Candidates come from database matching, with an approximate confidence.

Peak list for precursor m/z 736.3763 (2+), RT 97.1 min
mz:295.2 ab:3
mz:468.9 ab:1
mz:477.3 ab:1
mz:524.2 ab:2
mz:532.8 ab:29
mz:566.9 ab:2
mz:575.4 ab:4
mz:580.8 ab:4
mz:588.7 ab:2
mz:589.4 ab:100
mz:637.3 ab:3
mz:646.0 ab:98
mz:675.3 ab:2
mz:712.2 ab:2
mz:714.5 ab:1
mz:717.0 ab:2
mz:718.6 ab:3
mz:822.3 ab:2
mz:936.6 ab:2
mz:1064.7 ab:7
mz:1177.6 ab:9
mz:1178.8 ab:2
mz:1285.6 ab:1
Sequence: [TMT6plex]-VEGC[Carbamidomethyl]FNQLLY
Estimated probability: 90%
Modified residues: a TMT 6/10/11-plex tag on the N-terminus and carbamidomethylation on C4
Monoisotopic mass: 1470.7380 Da
Share of listed intensity explained: 19%
Cleavages seen: 4 of 9
Protein match: Tetraspanin-1 (TSPAN1, O60635)
Measured neutral mass: 1470.738 Da
Peptide ends: one end was not made by the enzyme
Order taken from the database: V1-C4, F5-N6, L9-Y10
Fragment matches:
y2	295.2
b4	675.3
b6	936.6
b7	1064.7
b7²⁺	532.8
b8	1177.6
b8 M+1	1178.8

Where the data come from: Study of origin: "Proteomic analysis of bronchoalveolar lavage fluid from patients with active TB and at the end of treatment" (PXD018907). The biological source of the sample is Homo sapiens. Sample details: material: bronchoalveolar lavage fluid supernatant; mixed groups: active TB pretreatment and end of treatment in one TMT set; extract: albumin and IgG depleted, C18 StageTip fractionated peptides; fraction: fraction 3. Protease: trypsin. Acquisition details: instrument Orbitrap Fusion Lumos, fragmentation CID. Fragment m/z values are accurate only to about 0.5.